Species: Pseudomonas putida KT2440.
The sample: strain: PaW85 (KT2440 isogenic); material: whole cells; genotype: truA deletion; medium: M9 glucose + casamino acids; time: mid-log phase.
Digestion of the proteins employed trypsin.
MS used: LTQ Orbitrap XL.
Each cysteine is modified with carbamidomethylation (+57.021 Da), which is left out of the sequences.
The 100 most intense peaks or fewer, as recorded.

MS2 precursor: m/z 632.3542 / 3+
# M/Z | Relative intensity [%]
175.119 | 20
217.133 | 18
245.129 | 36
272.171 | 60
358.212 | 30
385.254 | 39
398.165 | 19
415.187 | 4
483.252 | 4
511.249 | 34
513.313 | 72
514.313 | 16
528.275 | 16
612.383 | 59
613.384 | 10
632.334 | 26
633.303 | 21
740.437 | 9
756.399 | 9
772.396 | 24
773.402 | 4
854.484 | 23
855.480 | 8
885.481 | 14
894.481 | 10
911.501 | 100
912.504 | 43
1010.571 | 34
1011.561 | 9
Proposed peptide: IGNSGVPFLVGNQVQLPR
How sure: almost certain, 99%
Mods: none
Calculated monoisotopic mass: 1894.0425 Da
Mass error: -0.9 ppm
Matched intensity: 88%
Bond coverage: 11 of 17
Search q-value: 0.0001
Protein: Dehydrogenase subunit (PP_1661, Q88MB3)
Protein positions: 697-714
Species: Pseudomonas putida
Observed mass: 1894.041 Da
Order not shown by the fragments: I1-V6, P7-F8
Marked peaks: 175.119: y_1, 217.133: internal PF-CO, 245.129: internal PF, 272.171: y_2, 358.212: internal PFL, 385.254: y_3, 511.249: b_6-NH3, 513.313: y_4, 514.313: y_4 13C, 528.275: b_6, 612.383: y_5, 613.384: y_5 13C, 740.437: y_6, 772.396: b_8, 773.402: b_8 13C, 854.484: y_7, 855.480: y_7 13C, 885.481: b_9, 894.481: y_8-NH3, 911.501: y_8, 912.504: y_8 13C, 1010.571: y_9